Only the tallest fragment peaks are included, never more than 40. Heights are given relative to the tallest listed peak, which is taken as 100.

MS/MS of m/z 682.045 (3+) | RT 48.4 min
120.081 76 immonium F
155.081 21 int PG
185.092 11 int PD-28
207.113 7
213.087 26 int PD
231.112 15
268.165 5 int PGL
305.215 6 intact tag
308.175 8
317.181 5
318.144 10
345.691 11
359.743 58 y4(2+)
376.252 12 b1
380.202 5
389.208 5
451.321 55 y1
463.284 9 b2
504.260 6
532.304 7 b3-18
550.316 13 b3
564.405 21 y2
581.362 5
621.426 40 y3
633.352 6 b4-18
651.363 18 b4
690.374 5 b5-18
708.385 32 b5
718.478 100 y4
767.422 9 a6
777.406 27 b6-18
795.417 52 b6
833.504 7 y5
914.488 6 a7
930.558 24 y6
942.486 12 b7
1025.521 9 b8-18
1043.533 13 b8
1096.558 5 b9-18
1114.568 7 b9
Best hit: (+304.21)-ASSTGSFTAPDPGLK(+304.21) (99%)
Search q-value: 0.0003
Protein's organism: Homo sapiens
Measured neutral mass: 2043.113 Da
Order not shown by the fragments: none

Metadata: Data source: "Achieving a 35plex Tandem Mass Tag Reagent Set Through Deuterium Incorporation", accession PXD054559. Species of origin: Homo sapiens. The sample: material: cells. The digesting enzyme was trypsin. Fragmented using HCD.